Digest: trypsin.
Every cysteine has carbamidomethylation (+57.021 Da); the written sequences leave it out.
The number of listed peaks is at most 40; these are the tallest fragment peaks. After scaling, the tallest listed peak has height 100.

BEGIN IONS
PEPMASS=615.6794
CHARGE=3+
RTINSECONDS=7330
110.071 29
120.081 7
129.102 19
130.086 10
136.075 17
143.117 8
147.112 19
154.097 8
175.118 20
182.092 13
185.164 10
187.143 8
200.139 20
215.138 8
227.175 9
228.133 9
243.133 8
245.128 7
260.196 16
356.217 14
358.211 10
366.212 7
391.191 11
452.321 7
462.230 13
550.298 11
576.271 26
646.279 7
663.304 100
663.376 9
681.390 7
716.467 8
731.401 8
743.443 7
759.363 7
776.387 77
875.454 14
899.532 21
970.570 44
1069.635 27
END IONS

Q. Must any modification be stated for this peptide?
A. No, nothing to report.

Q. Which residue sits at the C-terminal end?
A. R = arginine.

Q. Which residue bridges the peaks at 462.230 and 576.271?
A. The gap comes to 114.041. The residue that fits is asparagine (N), residue mass 114.043.

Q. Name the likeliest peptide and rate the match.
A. KPLLYLGGGAVLSNASER
Estimated confidence: 99%
Other contenders: none

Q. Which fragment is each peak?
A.
mz,ion
175.118,y1
391.191,y3
462.230,y4
576.271,y5
663.304,y6
776.387,y7
875.454,y8
452.321,b4
899.532,b9
970.570,b10
1069.635,b11
646.279,y6-NH3
759.363,y7-NH3
227.175,LL internal
228.133,LGG internal
136.075,Y immonium

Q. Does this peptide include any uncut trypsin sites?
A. None.